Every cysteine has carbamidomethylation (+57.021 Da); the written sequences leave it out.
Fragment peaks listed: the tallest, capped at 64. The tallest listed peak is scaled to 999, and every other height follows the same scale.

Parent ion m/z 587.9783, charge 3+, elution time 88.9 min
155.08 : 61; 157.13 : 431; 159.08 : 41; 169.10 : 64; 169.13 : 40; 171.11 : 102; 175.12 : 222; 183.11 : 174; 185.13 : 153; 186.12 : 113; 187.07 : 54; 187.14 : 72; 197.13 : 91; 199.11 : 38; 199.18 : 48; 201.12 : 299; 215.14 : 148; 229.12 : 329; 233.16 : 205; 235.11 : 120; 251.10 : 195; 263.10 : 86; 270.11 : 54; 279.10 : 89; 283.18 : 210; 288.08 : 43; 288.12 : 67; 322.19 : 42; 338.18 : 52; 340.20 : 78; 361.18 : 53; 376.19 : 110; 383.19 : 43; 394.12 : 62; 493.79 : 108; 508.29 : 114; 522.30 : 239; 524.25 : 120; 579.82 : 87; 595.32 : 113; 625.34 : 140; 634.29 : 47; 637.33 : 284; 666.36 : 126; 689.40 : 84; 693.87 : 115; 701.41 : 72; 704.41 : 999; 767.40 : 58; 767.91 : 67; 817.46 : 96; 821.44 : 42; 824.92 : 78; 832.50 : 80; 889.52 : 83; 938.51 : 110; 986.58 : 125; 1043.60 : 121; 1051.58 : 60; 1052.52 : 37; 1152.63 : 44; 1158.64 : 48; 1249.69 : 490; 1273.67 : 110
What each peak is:
155.08	int. GP
169.13	int. PV-CO
171.11	int. GI
175.12	y1
186.12	int. GK
197.13	int. PV
201.12	a2
229.12	b2
235.11	int. DF-CO
263.10	int. DF
270.11	int. DGP
283.18	int. PGK
288.08	int. DDG
338.18	y2
340.20	int. GPGK
376.19	b3
493.79	y9++
508.29	y4
522.30	y10++
579.82	y11++
637.33	y12++
693.87	y13++
704.41	y6
767.40	y14++
824.92	y15++
832.50	y7
889.52	y8
986.58	y9
1043.60	y10
Top candidate: LDFIDDGPGKPVGIYR - 0.99
Elemental formula: C81H124N20O24 | Calculated monoisotopic mass: 1760.9097 Da | Share of listed intensity explained: 54% | Bonds covered: 13 of 15 | Protein: Nonspecific acid phosphatase napD-like protein (Rmet_4528, Q1LEN3) | Position in protein: 258-273 | Residues the ladder does not order: P11-V12, G13-I14

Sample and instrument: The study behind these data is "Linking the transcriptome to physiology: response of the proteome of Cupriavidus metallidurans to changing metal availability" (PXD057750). Sample source (organism): Cupriavidus metallidurans CH34. Sample details: medium: Tris-buffered mineral salt medium with sodium gluconate. Proteins were digested with trypsin. Precursors were fragmented using HCD; instrument: Orbitrap Exploris 480.